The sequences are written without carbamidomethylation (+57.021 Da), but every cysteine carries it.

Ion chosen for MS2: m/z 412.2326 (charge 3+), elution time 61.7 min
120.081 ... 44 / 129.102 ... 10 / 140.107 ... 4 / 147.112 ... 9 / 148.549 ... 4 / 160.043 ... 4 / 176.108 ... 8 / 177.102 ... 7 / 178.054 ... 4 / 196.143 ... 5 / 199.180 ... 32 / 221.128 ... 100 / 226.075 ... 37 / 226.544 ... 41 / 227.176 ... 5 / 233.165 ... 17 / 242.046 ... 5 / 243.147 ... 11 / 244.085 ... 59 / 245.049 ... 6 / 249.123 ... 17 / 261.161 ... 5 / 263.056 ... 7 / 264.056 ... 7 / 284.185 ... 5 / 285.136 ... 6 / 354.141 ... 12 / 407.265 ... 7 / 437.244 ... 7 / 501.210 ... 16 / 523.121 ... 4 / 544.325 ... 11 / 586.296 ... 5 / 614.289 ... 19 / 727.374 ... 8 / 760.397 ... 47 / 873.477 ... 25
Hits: {"TFIISEHFIK": "confident, 99%"}
Intensity explained: 60% | Bonds covered: 6 of 9 | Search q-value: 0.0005 | Precursor neutral mass: 1233.676 Da | Residues whose order the peaks leave open: T1-F2, S5-E6, F8-I9
Marked peaks:
* 147.112 = y1
* 407.265 = y3
* 544.325 = y4
* 760.397 = y6
* 873.477 = y7
* 437.244 = y7++
* 249.123 = b2
* 129.102 = y1-H2O
* 221.128 = a2
* 199.180 = internal II-CO
* 227.176 = internal II
* 233.165 = internal FI-CO
* 261.161 = internal FI
* 285.136 = internal HF
* 354.141 = internal SEH
* 501.210 = internal SEHF
* 120.081 = imm(F)

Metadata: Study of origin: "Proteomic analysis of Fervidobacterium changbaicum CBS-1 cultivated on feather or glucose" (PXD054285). Material from Fervidobacterium changbaicum was analysed. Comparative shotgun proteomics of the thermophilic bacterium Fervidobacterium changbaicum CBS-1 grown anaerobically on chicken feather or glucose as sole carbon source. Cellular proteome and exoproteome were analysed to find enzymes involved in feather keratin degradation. Experimental condition: strain: CBS-1; genome: CP026721. Protein cleavage by trypsin. The peptides were measured on Orbitrap Exploris 480.